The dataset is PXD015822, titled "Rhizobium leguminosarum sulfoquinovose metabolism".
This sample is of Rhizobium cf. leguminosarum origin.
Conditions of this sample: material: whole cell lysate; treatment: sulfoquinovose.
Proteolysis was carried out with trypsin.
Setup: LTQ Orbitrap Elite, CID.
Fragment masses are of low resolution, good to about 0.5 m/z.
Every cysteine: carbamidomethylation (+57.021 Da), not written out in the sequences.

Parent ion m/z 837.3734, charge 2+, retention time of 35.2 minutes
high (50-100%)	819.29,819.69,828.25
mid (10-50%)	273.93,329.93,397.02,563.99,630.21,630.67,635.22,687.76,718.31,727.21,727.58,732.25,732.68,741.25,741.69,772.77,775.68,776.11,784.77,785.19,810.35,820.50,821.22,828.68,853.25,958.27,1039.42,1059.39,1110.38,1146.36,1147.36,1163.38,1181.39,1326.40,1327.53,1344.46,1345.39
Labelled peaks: precursor-H2O++ (828.25), b(15)++ (784.77), b(14)++ (741.25), b(13) (1344.46), y(11) (1146.36), b(13)-H2O (1326.40), b(13)-H2O isotope (1327.53), y(8) (821.22), b(12) (1181.39), b(13) isotope (1345.39), y(12)++ (630.21), y(10) (1059.39), y(3) (329.93), y(9) (958.27), y(11) isotope (1147.36), b(12)-H2O (1163.38), b(8) (853.25), y(5) (563.99), b(4)-H2O (397.02), b(11) (1110.38), y(6) (635.22), y(15)++ (772.77), y(13)++ (687.76), b(10) (1039.42)
Possible peptides: {"EGLDLSTHGEAAYHSS": "99%"}
Chemical formula: C70H104N20O28 | Calculated monoisotopic mass: 1672.7329 Da | Backbone bonds with an ion: 13 of 15 | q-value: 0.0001 | Neutral mass: 1672.732 Da | Residues the ladder does not order: G2-L3, G9-E10